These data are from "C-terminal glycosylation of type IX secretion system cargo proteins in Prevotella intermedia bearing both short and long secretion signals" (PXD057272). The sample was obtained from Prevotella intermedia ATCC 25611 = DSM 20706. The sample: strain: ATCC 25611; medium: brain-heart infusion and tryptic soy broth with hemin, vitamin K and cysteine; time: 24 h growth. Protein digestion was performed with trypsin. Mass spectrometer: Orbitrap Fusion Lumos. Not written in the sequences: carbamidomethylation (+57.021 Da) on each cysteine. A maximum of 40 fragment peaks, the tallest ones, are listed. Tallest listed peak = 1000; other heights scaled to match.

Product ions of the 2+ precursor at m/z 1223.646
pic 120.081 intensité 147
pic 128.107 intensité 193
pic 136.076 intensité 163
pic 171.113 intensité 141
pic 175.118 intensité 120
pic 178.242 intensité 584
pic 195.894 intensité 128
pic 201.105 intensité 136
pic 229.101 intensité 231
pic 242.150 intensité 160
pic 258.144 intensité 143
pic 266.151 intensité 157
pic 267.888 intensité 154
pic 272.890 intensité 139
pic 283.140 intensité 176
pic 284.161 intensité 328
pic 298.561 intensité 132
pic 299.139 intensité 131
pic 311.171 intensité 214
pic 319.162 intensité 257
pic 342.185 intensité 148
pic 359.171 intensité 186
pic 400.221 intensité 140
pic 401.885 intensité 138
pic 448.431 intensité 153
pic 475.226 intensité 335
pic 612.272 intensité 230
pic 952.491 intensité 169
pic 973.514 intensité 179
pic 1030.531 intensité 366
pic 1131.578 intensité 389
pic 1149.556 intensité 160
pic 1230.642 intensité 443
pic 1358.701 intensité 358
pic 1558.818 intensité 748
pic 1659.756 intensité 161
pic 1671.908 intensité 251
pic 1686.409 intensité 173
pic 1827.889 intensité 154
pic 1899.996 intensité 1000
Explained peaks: y18 at 1899.996 | y15 at 1558.818 | y12 at 1230.642 | y11 at 1131.578 | y10 at 1030.531 | y13 at 1358.701 | y4 at 475.226 | y16 at 1671.908 | int(PM) at 229.101 | b4-H2O at 311.171 | y9 at 973.514 | b3 at 242.150 | int(PMI) at 342.185 | immonium F at 120.081 | int(VAS) at 258.144 | b2 at 171.113 | b5 at 400.221 | int(PM-CO) at 201.105 | y1 at 175.118
ID: AVASAFPMISLQVTGGTLNIGNER (0.99)
Elemental formula: C106H176N30O34S; Explained intensity: 58%; Cleavages seen: 13 of 23; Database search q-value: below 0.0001; Observed mass: 2445.277 Da; Residues the ladder does not order: A1-V2, S4-A5, P7-M8, S10-L11, G16-I20, G21-E23